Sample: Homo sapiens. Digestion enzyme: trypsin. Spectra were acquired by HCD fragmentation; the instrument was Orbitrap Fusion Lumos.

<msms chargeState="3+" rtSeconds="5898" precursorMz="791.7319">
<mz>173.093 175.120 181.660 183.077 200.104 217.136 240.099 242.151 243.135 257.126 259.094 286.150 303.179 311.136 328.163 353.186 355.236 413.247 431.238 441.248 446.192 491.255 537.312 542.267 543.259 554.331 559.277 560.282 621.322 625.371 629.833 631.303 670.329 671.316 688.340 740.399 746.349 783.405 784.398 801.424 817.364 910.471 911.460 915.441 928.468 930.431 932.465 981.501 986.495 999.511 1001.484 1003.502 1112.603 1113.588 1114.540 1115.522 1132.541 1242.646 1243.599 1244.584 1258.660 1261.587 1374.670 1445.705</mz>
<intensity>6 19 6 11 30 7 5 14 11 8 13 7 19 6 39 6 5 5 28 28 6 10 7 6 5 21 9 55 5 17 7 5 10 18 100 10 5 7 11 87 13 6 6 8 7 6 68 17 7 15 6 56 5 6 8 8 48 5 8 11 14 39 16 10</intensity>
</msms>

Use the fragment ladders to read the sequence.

Precursor neutral mass is 2372.174 Da (m/z 791.7319, charge state 3+).

y ions: C-terminus first, starting mass water plus a proton (19.018):
y1 175.120: +156.102 = R
y2 303.179: +128.059 = Q
y3 431.238: +128.059 = Q
y4 560.282: +129.044 = E
y5 688.340: +128.058 = Q
y6 801.424: +113.084 = L/I
y7 932.465: +131.041 = M
y8 1003.502: +71.037 = A
y9 1132.541: +129.039 = E
y10 1261.587: +129.046 = E
y11 1374.670: +113.083 = L/I
y12 1445.705: +71.035 = A
From the last y ion to the intact peptide (MH+): 927.48 = a gap (residues unknown)

b series (read from the N-terminus; start 1.007, a proton):
b2 200.104: +199.097 = a gap that fits A + Q (order open)
b3 328.163: +128.059 = Q
b4 441.248: +113.085 = L/I
b5 554.331: +113.083 = L/I
b6 625.371: +71.040 = A
b7 740.399: +115.028 = maybe D
b9 928.468: +188.069 = a gap that fits G + M, or S + T (order open)
b10 999.511: +71.043 = A
b11 1112.603: +113.092 = L/I

These singly charged ions give only part of the sequence: <199.097>QLLA<115.028><188.069>ALEEAMLQEQQR. L is written for L/I.

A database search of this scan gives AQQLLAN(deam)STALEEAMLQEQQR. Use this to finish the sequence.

199.097: AQ, 199.096 by calculation
115.028: N(deam), 115.027 by calculation
188.069: ST, 188.080 by calculation
Peptide mass: 2372.164 Da (calculated).

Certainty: almost certain
Labelled peaks:
int(TA): 173.09
y1: 175.12
b2-NH3: 183.08
b2: 200.10
int(QL): 242.15
int(LE): 243.14
int(QQ): 257.13
int(EE): 259.09
y2-NH3: 286.15
y2: 303.18
b3-NH3: 311.14
b3: 328.16
int(QLL): 355.24
y3: 431.24
b4: 441.25
y4-H2O: 542.27
y4-NH3: 543.26
b5: 554.33
y4: 560.28
b6: 625.37
y10++: 631.30
y5-H2O: 670.33
y5-NH3: 671.32
y5: 688.34
b7: 740.40
y6-H2O: 783.41
y6-NH3: 784.40
y6: 801.42
b9-H2O: 910.47
b9-NH3: 911.46
y7-NH3: 915.44
b9: 928.47
y7: 932.47
b10-H2O: 981.50
b10: 999.51
y8: 1003.50
b11: 1112.60
y9-H2O: 1114.54
y9-NH3: 1115.52
y9: 1132.54
y10: 1261.59
y11: 1374.67
y12: 1445.71